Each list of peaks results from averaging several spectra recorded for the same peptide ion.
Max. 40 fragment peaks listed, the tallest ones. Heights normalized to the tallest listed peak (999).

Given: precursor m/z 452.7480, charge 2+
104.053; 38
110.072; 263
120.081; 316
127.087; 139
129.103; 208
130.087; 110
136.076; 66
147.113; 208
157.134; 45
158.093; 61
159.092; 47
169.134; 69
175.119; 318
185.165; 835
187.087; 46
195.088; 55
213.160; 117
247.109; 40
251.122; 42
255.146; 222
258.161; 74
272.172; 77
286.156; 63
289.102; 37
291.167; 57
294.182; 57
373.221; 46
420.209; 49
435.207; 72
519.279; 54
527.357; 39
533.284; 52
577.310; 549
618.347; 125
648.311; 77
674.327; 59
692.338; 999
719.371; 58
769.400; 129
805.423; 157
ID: VIDGFTPR (0.99)
Modifications: none | Elemental formula: C41H65N11O12 | Theoretical neutral mass: 903.4814 Da | Cleavages seen: 6 of 7 | Residues the ladder does not order: G4-F5
Identified fragments:
104.053; 38 none
110.072; 263 none
120.081; 316 immonium F
127.087; 139 none
129.103; 208 none
130.087; 110 none
136.076; 66 none
147.113; 208 none
157.134; 45 none
158.093; 61 y1-NH3
159.092; 47 none
169.134; 69 none
175.119; 318 y1
185.165; 835 a2
187.087; 46 none
195.088; 55 none
213.160; 117 b2
247.109; 40 none
251.122; 42 none
255.146; 222 y2-NH3
258.161; 74 none
272.172; 77 y2
286.156; 63 none
289.102; 37 none
291.167; 57 none
294.182; 57 none
373.221; 46 y3
420.209; 49 none
435.207; 72 none
519.279; 54 none
527.357; 39 none
533.284; 52 none
577.310; 549 y5
618.347; 125 none
648.311; 77 none
674.327; 59 y6-H2O
692.338; 999 y6
719.371; 58 none
769.400; 129 none
805.423; 157 y7

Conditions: Sample source (organism): Escherichia coli. Fragmentation technique: HCD.